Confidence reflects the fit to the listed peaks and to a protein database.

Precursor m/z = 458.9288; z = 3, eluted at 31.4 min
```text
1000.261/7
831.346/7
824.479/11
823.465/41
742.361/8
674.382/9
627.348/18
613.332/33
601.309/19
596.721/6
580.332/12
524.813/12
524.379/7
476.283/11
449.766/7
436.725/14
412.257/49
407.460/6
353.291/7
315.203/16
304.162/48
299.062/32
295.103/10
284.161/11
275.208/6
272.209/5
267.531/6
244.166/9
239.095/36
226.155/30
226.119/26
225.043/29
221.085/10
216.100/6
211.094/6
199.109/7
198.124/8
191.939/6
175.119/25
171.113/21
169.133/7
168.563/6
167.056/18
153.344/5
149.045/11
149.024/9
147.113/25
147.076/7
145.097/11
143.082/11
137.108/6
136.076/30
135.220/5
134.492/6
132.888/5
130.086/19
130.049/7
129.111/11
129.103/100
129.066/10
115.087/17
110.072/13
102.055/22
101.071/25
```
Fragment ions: 147.11 -> y1 +K; 315.20 -> y3 +PA; 412.26 -> y4 +P; 627.35 -> y6 +SQ; 823.47 -> y8 +PV; 476.28 -> y9²⁺ +K; 524.81 -> y10²⁺ +P; 199.11 -> b2 +TP; 129.10 -> y1-H2O; 130.09 -> y1-NH3; 580.33 -> y11-NH3²⁺; 171.11 -> a2; 284.16 -> PVS internal; 101.07 -> immonium Q
What it could be:
- TPQPKPVSQPPAK, firm
Theoretical neutral mass: 1373.7667 Da; Mass error: -1.5 ppm; Share of listed intensity explained: 36%; Cleavages seen: 8 of 12; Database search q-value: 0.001; Measured neutral mass: 1373.765 Da; Order not fixed by the main ion series: T1-P2, P6-V7, S8-Q9, P11-A12

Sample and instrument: Sample: Arabidopsis thaliana. Sample conditions: material: seedlings; time: 8 days growth, 6 h biotin labelling; medium: liquid medium; extract: streptavidin-purified biotinylated proteins, on-bead trypsin digest. The proteins had been digested by trypsin. Instrument = Q Exactive Plus.